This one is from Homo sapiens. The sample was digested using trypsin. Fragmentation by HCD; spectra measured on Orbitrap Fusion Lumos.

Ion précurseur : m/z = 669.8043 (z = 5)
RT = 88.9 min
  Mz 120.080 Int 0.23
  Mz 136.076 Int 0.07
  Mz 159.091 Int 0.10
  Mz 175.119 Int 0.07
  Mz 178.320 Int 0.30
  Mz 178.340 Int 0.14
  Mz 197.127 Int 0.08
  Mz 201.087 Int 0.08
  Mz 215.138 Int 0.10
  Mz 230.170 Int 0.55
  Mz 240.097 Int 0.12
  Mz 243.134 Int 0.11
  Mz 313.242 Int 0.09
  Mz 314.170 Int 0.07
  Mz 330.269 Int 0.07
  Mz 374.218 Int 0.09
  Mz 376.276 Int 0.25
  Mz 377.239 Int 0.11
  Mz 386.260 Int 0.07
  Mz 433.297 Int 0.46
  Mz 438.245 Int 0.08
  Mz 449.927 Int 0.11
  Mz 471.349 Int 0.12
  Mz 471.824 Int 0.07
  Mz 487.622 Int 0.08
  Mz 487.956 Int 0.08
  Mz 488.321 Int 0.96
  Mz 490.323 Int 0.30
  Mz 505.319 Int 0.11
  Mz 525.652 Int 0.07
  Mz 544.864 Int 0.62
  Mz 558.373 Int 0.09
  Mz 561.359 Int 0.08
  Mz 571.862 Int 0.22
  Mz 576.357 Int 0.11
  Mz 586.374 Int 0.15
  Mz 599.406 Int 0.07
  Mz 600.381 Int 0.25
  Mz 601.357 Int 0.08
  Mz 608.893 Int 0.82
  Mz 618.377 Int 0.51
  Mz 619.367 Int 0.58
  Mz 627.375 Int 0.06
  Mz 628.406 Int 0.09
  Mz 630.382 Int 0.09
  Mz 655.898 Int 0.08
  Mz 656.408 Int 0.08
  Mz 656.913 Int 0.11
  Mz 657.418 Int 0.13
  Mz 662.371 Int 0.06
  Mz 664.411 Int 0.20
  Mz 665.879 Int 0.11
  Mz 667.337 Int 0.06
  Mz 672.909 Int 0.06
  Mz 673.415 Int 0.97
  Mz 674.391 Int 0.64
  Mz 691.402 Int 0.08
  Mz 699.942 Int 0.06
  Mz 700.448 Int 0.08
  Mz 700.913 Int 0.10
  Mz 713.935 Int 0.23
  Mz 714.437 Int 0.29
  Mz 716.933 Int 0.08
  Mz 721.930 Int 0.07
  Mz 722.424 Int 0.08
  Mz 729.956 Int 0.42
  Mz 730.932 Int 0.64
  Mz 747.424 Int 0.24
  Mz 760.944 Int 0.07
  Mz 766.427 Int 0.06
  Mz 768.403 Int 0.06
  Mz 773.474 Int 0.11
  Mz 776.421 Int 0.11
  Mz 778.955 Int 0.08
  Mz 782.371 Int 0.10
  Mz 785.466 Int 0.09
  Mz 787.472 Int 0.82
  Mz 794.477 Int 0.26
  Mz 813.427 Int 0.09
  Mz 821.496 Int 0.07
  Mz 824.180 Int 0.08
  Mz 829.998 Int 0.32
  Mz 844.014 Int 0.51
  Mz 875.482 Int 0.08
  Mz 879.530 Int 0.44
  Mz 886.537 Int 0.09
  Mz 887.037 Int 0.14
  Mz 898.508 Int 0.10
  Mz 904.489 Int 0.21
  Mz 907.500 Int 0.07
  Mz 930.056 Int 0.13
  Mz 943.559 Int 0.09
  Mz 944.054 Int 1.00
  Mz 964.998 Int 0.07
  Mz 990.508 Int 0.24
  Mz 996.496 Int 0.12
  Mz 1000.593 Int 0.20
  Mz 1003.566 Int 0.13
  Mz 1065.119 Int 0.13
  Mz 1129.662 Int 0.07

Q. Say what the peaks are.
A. 376.276 -> y1 | 433.297 -> y2 | 561.359 -> y3 | 618.377 -> y4 | 488.321 -> y5++ | 544.864 -> y6++ | 608.893 -> y7++ | 673.415 -> y8++ | 729.956 -> y9++ | 794.477 -> y10++ | 829.998 -> y11++ | 886.537 -> y12++ | 824.180 -> y16+++ | 377.239 -> b1 | 490.323 -> b2 | 619.367 -> b3 | 747.424 -> b4 | 875.482 -> b5 | 990.508 -> b6 | 674.391 -> b7++ | 730.932 -> b8++ | 787.472 -> b9++ | 844.014 -> b10++ | 879.530 -> b11++ | 944.054 -> b12++ | 1000.593 -> b13++ | 1065.119 -> b14++ | 600.381 -> y7-NH3++ | 664.411 -> y8-H2O++ | 785.466 -> y10-H2O++ | 601.357 -> b3-H2O | 665.879 -> b7-NH3++ | 721.930 -> b8-H2O++ | 722.424 -> b8-NH3++ | 778.955 -> b9-NH3++ | 201.087 -> internal AE | 215.138 -> internal LE-CO | 243.134 -> internal LE | 314.170 -> internal LAE | 471.349 -> internal K[TMT6plex]I | 586.374 -> internal N[Deamidated]K[TMT6plex]I | 599.406 -> internal QLK[TMT6plex] | 714.437 -> internal QN[Deamidated]K[TMT6plex]I | 120.080 -> Imm-F | 230.170 -> whole tag | 887.037 -> y12++ isotope

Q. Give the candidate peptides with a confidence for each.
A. [TMT6plex]-FLEQQN[Deamidated]K[TMT6plex]ILLAELEQLK[TMT6plex]GQGK[TMT6plex] [0.98]

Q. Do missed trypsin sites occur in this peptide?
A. The enzyme failed to cut after K7 and K17, giving a count of 2.

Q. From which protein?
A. Vimentin (VIM, P08670), residues 123 to 143.